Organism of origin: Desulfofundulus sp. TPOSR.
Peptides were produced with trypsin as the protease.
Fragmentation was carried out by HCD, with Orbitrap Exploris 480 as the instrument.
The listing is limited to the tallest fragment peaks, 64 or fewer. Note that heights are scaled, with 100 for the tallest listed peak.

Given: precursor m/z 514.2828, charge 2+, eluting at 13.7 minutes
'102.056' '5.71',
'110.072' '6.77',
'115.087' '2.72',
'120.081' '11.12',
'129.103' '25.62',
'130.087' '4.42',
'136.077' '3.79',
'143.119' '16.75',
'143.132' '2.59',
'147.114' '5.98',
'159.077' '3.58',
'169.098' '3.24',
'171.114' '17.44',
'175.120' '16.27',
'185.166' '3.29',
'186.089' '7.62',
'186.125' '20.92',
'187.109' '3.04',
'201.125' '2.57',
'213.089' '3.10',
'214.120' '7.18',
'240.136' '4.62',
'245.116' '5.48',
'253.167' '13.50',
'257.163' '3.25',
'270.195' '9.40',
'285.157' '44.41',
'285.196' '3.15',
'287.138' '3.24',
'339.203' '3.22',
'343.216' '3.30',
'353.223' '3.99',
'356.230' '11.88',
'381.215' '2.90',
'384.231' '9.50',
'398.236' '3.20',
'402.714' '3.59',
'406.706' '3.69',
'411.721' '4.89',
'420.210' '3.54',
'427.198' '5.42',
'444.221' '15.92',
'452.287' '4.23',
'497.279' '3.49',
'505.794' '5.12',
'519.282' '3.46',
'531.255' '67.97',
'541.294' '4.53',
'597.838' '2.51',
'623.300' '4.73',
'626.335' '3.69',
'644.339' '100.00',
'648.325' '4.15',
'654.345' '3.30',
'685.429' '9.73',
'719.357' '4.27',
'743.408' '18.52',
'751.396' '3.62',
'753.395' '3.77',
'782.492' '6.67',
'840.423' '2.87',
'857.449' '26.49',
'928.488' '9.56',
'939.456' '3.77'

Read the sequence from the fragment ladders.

A neutral mass of 1026.551 Da follows from the precursor at m/z 514.2828 with charge 2+.

y-ion ladder, read starting at the C-terminus, from H2O plus a proton (19.018):
y1 175.120: +156.102 = R
y ion 444.221: +269.101 = unidentified residues
y ion 531.255: +87.034 = S
y ion 644.339: +113.084 = L/I
y ion 743.408: +99.069 = V
y ion 857.449: +114.041 = N
y ion 928.488: +71.039 = A
Remaining mass between the last y ion and MH+: 99.07 = V

From the N-terminus, the b series, with one proton (1.007) as its origin:
b2 171.114: +170.107 = a mass that would fit A + V, or G + L/I
b3 285.157: +114.043 = N

Sequence with mass gaps: VANVLS[gap 269.101]R. L is written for L/I.

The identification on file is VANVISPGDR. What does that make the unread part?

Gap 269.101 -> PGD (269.101)
Calculated mass 1026.546 Da; observed 1026.551 Da.

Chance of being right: 0.99
Fragment matches:
  143.12 a2
  171.11 b2
  175.12 y1
  186.09 internal AN
  186.13 internal NV-CO
  201.13 internal IS
  214.12 internal NV
  257.16 a3
  285.16 b3
  427.20 y4-NH3
  444.22 y4
  531.26 y5
  626.34 y6-H2O
  644.34 y6
  743.41 y7
  840.42 y8-NH3
  857.45 y8
  928.49 y9